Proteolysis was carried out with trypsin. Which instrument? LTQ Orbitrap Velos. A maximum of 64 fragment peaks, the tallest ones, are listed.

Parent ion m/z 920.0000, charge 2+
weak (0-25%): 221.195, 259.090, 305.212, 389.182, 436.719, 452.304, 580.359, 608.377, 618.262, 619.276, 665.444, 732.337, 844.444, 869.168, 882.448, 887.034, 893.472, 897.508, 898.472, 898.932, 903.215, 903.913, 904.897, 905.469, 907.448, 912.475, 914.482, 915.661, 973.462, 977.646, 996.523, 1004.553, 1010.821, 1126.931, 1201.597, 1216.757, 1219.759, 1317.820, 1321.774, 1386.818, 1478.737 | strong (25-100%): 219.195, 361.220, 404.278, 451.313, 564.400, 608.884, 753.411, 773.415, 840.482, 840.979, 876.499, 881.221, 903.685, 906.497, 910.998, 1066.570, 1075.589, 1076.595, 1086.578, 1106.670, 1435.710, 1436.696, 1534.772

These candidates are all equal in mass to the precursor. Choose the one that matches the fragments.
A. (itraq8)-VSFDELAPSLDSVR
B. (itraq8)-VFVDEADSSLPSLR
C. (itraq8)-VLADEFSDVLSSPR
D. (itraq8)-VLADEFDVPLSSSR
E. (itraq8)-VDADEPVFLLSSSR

A, sequence (itraq8)-VSFDELAPSLDSVR. Tally of matched b and y ions: 10 for A, 2 for B, 4 for C, 2 for D and 2 for E.

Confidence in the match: 0.99
Ions assigned: 361.220 = y3; 773.415 = y7; 844.444 = y8; 1086.578 = y10; 1201.597 = y11; 1435.710 = y13; 404.278 = b1; 753.411 = b4; 882.448 = b5; 1066.570 = b7; 910.998 = precursor-H2O++; 305.212 = tag ion